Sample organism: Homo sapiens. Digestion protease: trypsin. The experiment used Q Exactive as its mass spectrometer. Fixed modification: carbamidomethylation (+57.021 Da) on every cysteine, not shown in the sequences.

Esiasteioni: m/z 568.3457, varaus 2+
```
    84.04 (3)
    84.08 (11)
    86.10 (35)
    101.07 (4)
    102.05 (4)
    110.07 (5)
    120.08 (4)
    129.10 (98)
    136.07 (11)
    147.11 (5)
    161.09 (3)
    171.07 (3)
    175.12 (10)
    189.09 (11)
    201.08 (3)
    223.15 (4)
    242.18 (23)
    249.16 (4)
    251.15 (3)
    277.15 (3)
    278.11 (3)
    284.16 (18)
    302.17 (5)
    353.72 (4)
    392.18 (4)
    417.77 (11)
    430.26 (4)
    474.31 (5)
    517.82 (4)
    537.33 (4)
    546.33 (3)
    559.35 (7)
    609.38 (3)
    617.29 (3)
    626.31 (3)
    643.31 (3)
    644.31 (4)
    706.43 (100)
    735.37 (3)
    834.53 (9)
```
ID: TSLKPAHLLR (99%)
Molecular formula: C51H90N16O13
Explained intensity: 62%
From protein: Zinc finger protein 444 (ZNF444, Q8N0Y2)
Protein positions: 187-196
Species: Homo sapiens
Order not fixed by the main ion series: A6-L9
Fragment ions:
706.43 → y6
86.10 → imm L/I
242.18 → int LK
284.16 → b3-H2O
189.09 → b2
84.08 → imm K-NH3
417.77 → y7++
175.12 → y1
834.53 → y7
559.35 → precursor-H2O++
110.07 → imm H
474.31 → y8++
302.17 → b3
223.15 → int HL-CO
353.72 → y6++
430.26 → b4
517.82 → y9++
161.09 → a2
609.38 → y5
171.07 → b2-H2O
251.15 → int HL